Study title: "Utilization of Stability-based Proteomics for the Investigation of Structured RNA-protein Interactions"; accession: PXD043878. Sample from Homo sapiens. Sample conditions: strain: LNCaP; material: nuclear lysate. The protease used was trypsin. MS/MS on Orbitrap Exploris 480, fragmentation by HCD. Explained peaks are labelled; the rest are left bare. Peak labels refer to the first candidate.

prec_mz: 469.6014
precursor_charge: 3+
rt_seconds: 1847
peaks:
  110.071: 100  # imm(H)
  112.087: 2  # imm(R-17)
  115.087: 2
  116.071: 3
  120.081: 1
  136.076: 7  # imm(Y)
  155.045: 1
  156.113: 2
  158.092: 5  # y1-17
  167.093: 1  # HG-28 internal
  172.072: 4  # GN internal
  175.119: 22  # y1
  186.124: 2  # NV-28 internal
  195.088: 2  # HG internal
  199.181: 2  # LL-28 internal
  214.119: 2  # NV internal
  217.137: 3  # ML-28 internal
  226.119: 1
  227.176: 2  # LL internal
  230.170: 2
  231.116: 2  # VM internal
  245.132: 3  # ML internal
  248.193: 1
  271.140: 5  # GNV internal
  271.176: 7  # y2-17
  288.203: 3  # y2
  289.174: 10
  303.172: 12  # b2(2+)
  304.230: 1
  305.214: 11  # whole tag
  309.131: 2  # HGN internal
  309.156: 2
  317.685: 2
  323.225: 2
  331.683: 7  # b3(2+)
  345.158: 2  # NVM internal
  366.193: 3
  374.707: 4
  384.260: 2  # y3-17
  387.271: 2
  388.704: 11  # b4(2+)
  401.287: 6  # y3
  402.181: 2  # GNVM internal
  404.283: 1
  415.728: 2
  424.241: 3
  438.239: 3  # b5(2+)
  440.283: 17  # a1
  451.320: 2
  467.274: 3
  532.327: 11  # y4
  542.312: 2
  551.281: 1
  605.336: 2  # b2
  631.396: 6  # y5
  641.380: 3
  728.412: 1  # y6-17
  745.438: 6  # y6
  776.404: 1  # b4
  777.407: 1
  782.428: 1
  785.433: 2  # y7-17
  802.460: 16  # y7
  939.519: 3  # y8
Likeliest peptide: (tmtpro)-YHGNVMLLR [almost certain, 99%]
Elemental formula: C57[13C]7H104N16[15N]2O15S; Mass error: -0.1 ppm; Explained intensity: 84%; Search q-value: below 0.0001; Observed mass: 1405.782 Da; Order taken from the database: none